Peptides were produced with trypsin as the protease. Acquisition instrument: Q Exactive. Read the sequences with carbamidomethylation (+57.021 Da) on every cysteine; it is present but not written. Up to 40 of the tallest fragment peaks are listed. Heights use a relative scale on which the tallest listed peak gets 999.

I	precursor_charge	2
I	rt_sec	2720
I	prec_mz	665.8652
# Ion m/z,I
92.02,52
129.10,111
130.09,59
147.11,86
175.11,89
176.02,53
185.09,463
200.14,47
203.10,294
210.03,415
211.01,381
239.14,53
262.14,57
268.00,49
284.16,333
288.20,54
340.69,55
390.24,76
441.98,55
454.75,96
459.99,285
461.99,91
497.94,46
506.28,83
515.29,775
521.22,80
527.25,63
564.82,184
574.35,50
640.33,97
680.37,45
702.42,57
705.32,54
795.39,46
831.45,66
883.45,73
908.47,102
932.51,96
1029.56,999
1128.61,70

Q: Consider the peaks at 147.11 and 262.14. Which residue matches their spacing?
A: The match is aspartate (D): gap 115.03, residue mass 115.03.

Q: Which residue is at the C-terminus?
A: K, that is, lysine.

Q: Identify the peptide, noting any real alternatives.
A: TTVPTEQAIKDK (prob. 99%)

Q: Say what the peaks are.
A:
147.11,y1+ +K
262.14,y2+ +D
390.24,y3+ +K
574.35,y5+ +AI
702.42,y6+ +Q
831.45,y7+ +E
932.51,y8+ +T
1029.56,y9+ +P
515.29,y9++
1128.61,y10+ +V
564.82,y10++
203.10,b2+ +TT
129.10,y1-H2O+
130.09,y1-NH3+
506.28,y9-H2O++
185.09,b2-H2O+
284.16,b3-H2O+
175.11,a2+
527.25,int PTEQA
640.33,int PTEQAI

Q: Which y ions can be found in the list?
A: y1, y2, y3, y5, y6, y7, y8, y9 and y10.

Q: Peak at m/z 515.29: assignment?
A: That's y9++ at m/z 515.29, in other words the last 9 residues (PTEQAIKDK), charge 2+.